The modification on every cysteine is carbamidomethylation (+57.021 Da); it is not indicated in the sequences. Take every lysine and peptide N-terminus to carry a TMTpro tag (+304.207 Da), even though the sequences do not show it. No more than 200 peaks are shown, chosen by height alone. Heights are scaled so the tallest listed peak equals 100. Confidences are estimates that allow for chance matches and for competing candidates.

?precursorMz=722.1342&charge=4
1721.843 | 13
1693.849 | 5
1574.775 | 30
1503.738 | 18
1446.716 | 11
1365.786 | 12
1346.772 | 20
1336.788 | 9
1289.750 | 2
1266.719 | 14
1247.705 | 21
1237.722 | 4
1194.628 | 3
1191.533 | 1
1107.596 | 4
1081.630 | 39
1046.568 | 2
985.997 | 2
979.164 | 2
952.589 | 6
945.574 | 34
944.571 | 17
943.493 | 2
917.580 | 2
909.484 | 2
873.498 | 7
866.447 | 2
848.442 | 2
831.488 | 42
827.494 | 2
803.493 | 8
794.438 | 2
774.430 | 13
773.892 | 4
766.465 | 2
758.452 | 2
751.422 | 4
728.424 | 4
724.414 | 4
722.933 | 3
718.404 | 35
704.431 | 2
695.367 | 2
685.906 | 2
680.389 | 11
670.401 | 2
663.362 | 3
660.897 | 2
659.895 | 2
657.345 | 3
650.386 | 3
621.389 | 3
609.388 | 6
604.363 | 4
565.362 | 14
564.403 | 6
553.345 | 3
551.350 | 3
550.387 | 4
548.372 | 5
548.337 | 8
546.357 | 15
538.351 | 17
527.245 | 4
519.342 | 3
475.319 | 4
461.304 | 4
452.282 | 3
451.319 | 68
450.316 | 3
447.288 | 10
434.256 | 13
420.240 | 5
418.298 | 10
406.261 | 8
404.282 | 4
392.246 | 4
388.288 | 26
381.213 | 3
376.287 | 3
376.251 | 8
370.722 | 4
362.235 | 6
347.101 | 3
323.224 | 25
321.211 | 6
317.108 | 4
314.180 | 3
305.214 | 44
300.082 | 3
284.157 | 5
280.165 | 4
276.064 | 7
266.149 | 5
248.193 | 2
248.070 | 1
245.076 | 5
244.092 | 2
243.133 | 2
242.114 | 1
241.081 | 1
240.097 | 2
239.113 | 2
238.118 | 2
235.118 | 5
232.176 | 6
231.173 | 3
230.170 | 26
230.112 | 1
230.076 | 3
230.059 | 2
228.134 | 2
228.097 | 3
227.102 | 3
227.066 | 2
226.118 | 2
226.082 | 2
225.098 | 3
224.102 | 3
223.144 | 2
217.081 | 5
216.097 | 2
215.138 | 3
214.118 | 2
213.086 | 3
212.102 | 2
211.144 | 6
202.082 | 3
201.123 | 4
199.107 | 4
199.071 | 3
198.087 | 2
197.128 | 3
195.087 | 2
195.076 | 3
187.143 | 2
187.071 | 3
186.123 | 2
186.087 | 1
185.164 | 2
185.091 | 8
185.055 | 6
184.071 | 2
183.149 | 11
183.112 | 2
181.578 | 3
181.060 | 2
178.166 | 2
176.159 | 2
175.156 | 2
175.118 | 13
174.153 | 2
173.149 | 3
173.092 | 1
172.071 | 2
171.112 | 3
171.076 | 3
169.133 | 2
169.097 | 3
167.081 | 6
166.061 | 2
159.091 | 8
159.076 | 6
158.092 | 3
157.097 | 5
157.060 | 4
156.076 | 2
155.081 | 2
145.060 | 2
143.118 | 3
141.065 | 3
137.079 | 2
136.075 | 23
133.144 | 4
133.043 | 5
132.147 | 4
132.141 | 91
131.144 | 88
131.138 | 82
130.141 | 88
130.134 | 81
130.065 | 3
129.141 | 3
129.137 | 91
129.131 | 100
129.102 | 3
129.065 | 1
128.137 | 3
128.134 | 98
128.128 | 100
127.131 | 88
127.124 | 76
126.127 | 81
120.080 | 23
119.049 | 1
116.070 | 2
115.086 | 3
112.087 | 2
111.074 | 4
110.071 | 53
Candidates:
1. EIGNLLHPSVPISNDEDADNK, secure
Molecular formula: C112[13C]14H203N29[15N]4O43
Share of listed intensity explained: 66%
Bond coverage: 11 of 20
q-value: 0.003
Order not fixed by the main ion series: I2-G3, P8-E16
Assignments: 110.071: immonium H, 111.074: immonium H 13C, 126.127: tag reporter, 127.124: tag reporter, 127.131: tag reporter, 128.128: tag reporter, 128.134: tag reporter, 128.137: tag reporter, 129.131: tag reporter, 129.137: tag reporter, 129.141: tag reporter, 130.134: tag reporter, 130.141: tag reporter, 131.138: tag reporter, 131.144: tag reporter, 132.141: tag reporter, 132.147: tag reporter, 133.144: tag reporter, 305.214: whole tag, 317.108: internal SND, 381.213: internal PSVP, 406.261: a1, 434.256: b1, 451.319: y1, 519.342: a2, 527.245: internal PISND, 548.337: y2-NH3, 565.362: y2, 604.363: b3, 663.362: y3-NH3, 680.389: y3, 718.404: b4, 751.422: y4, 803.493: a5, 831.488: b5, 848.442: y5-H2O, 866.447: y5, 944.571: b6, 1081.630: b7, 1247.705: b9-H2O, 1346.772: b10-H2O

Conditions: The sample was obtained from Mus musculus. The sample: material: chondrocytes; extract: total protein (unenriched); fraction: 01. The sample was digested using trypsin. Source instrument: Orbitrap Fusion Lumos.